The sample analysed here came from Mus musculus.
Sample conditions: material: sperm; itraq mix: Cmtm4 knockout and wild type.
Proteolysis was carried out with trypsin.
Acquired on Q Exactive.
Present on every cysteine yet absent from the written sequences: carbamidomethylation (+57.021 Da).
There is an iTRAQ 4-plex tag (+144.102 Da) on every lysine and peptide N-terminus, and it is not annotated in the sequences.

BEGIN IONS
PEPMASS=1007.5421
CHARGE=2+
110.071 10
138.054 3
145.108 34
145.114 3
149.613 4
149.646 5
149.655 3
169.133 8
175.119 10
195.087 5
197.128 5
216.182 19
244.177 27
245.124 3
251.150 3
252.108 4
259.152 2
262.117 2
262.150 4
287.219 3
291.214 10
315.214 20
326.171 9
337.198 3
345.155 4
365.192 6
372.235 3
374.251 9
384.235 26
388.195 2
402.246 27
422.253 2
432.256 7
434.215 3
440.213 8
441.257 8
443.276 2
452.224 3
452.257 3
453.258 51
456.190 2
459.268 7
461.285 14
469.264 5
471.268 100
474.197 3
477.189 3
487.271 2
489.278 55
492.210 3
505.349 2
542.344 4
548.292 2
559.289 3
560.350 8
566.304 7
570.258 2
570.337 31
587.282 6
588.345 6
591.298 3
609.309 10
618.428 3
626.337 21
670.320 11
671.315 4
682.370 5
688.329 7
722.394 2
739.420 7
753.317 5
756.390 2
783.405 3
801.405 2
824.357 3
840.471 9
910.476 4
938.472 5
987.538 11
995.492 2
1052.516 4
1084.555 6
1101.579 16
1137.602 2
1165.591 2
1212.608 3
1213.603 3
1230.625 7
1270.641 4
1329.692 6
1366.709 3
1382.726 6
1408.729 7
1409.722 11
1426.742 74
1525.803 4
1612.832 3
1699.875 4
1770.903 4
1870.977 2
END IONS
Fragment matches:
y1 +R: 175.119
y2 +S: 262.150
y4 +GL: 432.256
y6 +HG: 626.337
y7 +I: 739.420
y8 +T: 840.471
y9 +F: 987.538
y10 +N: 1101.579
y11 +E: 1230.625
y12 +V: 1329.692
y13 +P: 1426.742
y15 +SV: 1612.832
y16 +S: 1699.875
y17 +A: 1770.903
b1 +V: 244.177
b2 +A: 315.214
b3 +S: 402.246
b4 +S: 489.278
b5 +V: 588.345
b13: 1525.803
y2-NH3: 245.124
y6-NH3: 609.309
y7-NH3: 722.394
y10-NH3: 1084.555
y11-H2O: 1212.608
y11-NH3: 1213.603
y13-H2O: 1408.729
y13-NH3: 1409.722
b3-H2O: 384.235
b4-H2O: 471.268
b5-H2O: 570.337
b14-NH3 2+: 783.405
a1: 216.182
a2: 287.219
a3: 374.251
a4: 461.285
a5: 560.350
int. VP-CO: 169.133
int. HG: 195.087
int. VP: 197.128
int. IH: 251.150
int. HGG: 252.108
int. NF: 262.117
int. PVE: 326.171
int. IHGG: 365.192
int. PVEN: 440.213
int. ENFT: 492.210
int. PVENF: 587.282
int. PVENFT: 688.329
immonium H: 110.071
tag ion: 145.108
Plausible peptides:
- VASSVPVENFTIHGGLSR [0.99]
Monoisotopic mass: 2013.0765 Da; Precursor error: -3.4 ppm; Intensity explained: 75%; Backbone bonds with an ion: 16 of 17; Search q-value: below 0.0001; Taxon: Mus musculus; Residues whose order the peaks leave open: G15-L16